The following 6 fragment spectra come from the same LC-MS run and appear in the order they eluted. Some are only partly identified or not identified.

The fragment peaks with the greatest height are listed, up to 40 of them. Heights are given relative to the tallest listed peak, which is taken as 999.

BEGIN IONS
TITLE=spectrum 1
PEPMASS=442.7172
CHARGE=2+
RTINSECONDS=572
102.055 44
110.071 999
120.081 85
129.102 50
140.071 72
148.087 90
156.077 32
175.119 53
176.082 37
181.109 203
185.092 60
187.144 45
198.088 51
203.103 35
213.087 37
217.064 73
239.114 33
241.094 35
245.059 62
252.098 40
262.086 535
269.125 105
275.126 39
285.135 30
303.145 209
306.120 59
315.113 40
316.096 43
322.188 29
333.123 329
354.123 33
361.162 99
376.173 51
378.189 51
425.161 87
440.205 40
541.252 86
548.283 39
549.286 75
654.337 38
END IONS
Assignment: ETITHHF (strong, 90%)
Marked peaks: 110.071: imm(H), 303.145: y2+, 541.252: y4+, 120.081: imm(F), 376.173: THH internal, 102.055: a1+, 440.205: y3+, 654.337: y5+, 213.087: b2-H2O+, 203.103: a2+, 285.135: y2-H2O+

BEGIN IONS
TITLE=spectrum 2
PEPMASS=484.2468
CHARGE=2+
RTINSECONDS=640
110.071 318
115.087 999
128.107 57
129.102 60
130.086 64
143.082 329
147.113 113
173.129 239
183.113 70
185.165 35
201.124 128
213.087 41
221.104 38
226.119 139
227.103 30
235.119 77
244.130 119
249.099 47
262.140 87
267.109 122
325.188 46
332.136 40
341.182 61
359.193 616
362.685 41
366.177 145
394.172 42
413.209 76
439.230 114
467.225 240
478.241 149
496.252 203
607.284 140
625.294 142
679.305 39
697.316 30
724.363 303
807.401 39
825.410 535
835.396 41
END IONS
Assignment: [+43.0058]-VTVEHPDK (strong, 85%); else something else (very weak, 15%)
Marked peaks: 115.087: a1+, 359.193: y3+, 825.410: y7+, 143.082: b1+, 110.071: imm(H), 724.363: y6+, 467.225: TVEH internal, 173.129: TV-CO internal, 496.252: y4+, 478.241: y4-H2O+, 366.177: VEH internal, 625.294: y5+, 607.284: y5-H2O+, 226.119: b2-H2O+, 201.124: TV internal, 267.109: EH internal, 244.130: b2+, 147.113: y1+, 262.140: y2+, 235.119: HP internal, 413.209: y7++, 183.113: TV-H2O internal, 130.086: y1-NH3+, 341.182: y3-H2O+, 129.102: y1-H2O+, 249.099: EH-H2O internal, 325.188: b3-H2O+, 213.087: PD internal, 362.685: y6++, 807.401: y7-H2O+

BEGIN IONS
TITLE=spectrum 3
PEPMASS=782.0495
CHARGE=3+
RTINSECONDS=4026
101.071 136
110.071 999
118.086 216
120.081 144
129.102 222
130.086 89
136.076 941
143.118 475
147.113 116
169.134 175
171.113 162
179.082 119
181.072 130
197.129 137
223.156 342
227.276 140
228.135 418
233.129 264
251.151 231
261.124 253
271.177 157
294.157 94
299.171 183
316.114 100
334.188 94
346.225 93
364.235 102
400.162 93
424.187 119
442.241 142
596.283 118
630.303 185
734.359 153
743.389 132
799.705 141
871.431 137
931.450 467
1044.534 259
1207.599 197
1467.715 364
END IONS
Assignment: GLGAVEADYPYYLGMLGMHGTK as its M+1 isotope (very strong, 99%)
Marked peaks: 110.071: imm(H), 136.076: imm(Y), 143.118: a2+, 931.450: y9+, 228.135: b3+, 1467.715: y13+, 233.129: YP-CO internal, 1044.534: y10+, 261.124: YP internal, 129.102: y1-H2O+, 1207.599: y11+, 630.303: y6+, 299.171: b4+, 171.113: b2+, 271.177: a4+, 734.359: y13++, 442.241: y4+, 743.389: y7+, 424.187: YPY internal, 147.113: y1+, 316.114: EAD internal, 130.086: y1-NH3+

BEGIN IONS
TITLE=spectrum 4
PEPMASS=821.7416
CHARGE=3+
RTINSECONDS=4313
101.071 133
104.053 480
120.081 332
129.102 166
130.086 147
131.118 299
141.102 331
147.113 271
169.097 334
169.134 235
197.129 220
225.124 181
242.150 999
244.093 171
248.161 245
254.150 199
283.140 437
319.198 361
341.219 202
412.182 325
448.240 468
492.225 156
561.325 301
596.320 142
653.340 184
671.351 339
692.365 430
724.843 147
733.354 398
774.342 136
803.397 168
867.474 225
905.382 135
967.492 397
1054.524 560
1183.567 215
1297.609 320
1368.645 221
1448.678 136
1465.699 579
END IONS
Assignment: LQVSWGPVMPANESFQMIEATK (very strong, 99%)
Marked peaks: 242.150: b2+, 1465.699: y13+, 1054.524: y9+, 104.053: imm(M), 448.240: y4+, 283.140: PAN internal, 692.365: y6+, 733.354: y13++, 967.492: y8+, 319.198: y3+, 671.351: b6+, 169.097: PA internal, 120.081: imm(F), 141.102: PA-CO internal, 412.182: PANE internal, 1297.609: y11+, 561.325: y5+, 147.113: y1+, 248.161: y2+, 169.134: PV-CO internal, 867.474: b8+, 1368.645: y12+, 197.129: PV internal, 1183.567: y10+, 341.219: b3+, 254.150: GPV internal, 653.340: b6-H2O+, 225.124: b2-NH3+, 244.093: NE internal, 803.397: y7-NH3+, 129.102: y1-H2O+, 130.086: y1-NH3+, 724.843: y13-NH3++, 596.320: b5-H2O+, 1448.678: y13-NH3+, 101.071: imm(Q)

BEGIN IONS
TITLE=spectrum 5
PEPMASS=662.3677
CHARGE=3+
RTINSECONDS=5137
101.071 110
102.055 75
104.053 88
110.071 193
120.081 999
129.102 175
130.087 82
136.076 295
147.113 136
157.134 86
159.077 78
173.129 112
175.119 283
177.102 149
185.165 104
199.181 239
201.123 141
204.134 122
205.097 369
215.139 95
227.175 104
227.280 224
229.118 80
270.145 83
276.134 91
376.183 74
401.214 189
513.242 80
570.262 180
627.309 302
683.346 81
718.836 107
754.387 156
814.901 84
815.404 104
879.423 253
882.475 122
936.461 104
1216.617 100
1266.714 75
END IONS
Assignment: not identified

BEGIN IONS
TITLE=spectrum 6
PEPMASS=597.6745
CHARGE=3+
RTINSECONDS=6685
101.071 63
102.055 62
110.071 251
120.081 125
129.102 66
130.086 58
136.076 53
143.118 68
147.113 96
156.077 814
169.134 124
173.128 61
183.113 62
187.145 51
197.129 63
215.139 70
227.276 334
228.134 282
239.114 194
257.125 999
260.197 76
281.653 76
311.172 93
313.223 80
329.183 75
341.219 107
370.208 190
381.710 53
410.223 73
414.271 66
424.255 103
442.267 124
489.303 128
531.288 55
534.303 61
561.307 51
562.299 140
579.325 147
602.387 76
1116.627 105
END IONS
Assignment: PVDLHISGLEQLGATIK (very strong, 99%)
Marked peaks: 110.071: imm(H), 370.208: QLGA internal, 562.299: b5+, 489.303: y5+, 169.134: a2+, 1116.627: y11+, 147.113: y1+, 260.197: y2+, 281.653: b5++, 602.387: y6+, 410.223: b8++, 414.271: y4-H2O+, 129.102: y1-H2O+, 101.071: imm(Q), 197.129: b2+, 102.055: imm(E), 534.303: a5+, 130.086: y1-NH3+, 531.288: b10++, 381.710: b7++

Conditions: Peptides were produced with trypsin as the protease. The experiment used HCD for fragmentation.